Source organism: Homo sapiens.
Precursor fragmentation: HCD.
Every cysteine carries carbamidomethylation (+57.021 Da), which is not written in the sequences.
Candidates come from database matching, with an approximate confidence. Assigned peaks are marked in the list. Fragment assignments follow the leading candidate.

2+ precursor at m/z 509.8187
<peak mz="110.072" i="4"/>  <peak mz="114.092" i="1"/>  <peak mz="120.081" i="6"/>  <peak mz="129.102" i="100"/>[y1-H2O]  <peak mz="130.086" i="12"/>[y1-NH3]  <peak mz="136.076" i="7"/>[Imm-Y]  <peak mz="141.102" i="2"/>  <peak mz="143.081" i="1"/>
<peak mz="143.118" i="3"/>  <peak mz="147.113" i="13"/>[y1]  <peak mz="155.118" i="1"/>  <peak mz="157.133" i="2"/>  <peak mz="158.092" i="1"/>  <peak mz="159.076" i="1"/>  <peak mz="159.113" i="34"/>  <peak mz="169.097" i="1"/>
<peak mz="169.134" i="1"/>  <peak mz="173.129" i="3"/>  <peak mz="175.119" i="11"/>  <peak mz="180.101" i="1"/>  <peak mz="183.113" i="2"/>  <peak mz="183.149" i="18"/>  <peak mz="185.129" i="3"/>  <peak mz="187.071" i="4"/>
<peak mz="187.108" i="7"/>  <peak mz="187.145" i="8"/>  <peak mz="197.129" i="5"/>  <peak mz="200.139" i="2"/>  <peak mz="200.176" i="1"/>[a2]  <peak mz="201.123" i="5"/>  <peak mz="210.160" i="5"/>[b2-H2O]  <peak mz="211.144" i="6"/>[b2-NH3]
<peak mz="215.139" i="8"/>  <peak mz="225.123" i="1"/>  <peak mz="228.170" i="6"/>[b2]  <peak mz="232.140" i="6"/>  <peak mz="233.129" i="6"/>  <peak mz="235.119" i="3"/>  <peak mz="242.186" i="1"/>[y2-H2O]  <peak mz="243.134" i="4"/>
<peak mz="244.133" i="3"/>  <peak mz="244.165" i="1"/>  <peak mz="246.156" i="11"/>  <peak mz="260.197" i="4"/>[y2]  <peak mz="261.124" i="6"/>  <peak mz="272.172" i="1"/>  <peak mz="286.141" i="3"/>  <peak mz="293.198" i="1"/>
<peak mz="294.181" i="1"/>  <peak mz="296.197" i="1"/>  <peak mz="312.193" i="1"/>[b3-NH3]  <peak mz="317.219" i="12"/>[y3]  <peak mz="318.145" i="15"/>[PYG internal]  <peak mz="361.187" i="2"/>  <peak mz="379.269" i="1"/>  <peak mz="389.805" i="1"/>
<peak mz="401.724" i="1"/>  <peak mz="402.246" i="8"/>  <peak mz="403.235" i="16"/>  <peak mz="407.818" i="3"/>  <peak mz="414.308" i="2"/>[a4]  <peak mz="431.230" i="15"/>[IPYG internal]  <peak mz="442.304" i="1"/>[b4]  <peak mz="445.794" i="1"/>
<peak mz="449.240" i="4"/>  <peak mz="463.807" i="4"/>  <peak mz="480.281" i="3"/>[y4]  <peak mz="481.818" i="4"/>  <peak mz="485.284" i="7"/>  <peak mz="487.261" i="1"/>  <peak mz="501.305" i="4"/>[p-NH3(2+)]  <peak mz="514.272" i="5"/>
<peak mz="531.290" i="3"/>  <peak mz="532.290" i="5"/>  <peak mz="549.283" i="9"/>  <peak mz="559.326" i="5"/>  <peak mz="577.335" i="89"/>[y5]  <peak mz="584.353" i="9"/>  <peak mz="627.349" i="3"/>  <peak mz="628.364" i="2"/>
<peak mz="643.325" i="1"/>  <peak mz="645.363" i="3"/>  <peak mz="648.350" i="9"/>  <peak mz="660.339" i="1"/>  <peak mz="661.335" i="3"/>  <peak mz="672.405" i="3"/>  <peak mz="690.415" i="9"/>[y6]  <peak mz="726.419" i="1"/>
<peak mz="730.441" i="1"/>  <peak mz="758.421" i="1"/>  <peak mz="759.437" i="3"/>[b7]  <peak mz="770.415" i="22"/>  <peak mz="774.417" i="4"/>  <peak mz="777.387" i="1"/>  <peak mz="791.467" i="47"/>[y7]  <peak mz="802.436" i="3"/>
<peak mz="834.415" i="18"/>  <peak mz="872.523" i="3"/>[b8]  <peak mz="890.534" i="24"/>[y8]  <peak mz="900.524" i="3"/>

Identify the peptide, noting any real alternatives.
KVTIPYGIK, 99%

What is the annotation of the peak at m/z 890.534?
m/z 890.534, ion y8, the last 8 residues (VTIPYGIK), charge 1+.